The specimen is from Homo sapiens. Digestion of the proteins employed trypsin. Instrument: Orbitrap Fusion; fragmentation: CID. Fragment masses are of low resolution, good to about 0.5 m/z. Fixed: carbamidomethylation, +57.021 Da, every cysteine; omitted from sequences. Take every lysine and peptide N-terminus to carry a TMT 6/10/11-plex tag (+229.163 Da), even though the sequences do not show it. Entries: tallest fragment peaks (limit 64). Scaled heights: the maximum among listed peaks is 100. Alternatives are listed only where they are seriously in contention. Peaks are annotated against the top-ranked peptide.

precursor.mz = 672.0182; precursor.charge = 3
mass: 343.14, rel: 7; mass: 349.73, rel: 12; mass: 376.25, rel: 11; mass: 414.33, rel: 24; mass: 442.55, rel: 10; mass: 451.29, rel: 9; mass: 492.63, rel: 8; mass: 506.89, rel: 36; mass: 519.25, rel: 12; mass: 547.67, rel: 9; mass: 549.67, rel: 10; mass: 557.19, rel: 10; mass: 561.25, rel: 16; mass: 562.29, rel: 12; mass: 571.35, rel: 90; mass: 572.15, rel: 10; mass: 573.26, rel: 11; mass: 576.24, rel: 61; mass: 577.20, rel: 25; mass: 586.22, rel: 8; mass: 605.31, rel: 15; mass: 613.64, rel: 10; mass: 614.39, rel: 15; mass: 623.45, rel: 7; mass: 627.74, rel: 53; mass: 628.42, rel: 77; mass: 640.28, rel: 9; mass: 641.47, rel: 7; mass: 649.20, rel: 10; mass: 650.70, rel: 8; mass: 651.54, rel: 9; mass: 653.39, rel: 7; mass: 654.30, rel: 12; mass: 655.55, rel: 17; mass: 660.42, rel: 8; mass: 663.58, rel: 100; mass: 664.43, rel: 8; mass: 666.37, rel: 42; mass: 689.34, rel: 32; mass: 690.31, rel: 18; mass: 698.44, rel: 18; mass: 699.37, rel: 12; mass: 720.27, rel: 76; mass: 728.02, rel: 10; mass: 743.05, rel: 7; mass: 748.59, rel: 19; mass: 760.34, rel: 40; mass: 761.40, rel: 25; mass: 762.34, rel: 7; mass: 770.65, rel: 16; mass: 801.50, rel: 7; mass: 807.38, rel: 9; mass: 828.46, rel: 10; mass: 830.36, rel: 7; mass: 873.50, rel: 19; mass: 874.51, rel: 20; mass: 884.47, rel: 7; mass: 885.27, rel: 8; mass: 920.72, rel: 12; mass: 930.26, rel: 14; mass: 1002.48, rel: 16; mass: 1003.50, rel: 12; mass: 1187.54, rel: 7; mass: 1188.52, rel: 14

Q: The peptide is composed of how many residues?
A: 16 amino acid residues.

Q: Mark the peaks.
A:
mz,ion
519.25,y4
576.24,y5 +G
689.34,y6 +L
760.34,y7 +A
873.50,y8 +L
1002.48,y9 +E
1187.54,y11 +GQ
561.25,b3 +MTV
698.44,b4 +H
349.73,b4(2+)
414.33,b5(2+) +E
884.47,b6 +G
506.89,b7(2+) +Q
571.35,b8(2+) +E
627.74,b9(2+) +L
663.58,b10(2+) +A
720.27,b11(2+) +L
748.59,b12(2+) +G
828.46,b13(2+) +C
920.72,b15(2+) +LA
492.63,y9-18(2+)
654.30,b10-18(2+)
666.37,p-18(3+)
577.20,y5 13C
690.31,y6 13C
761.40,y7 13C
1003.50,y9 13C

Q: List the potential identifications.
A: MTVHEGQELALGCLAR
Reliability: confident, 99%

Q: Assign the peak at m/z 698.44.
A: The peak at m/z 698.44 belongs to b4, i.e. the first 4 residues (MTVH), charge 1+.

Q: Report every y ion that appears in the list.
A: y4, y5, y6, y7, y8, y9 and y11.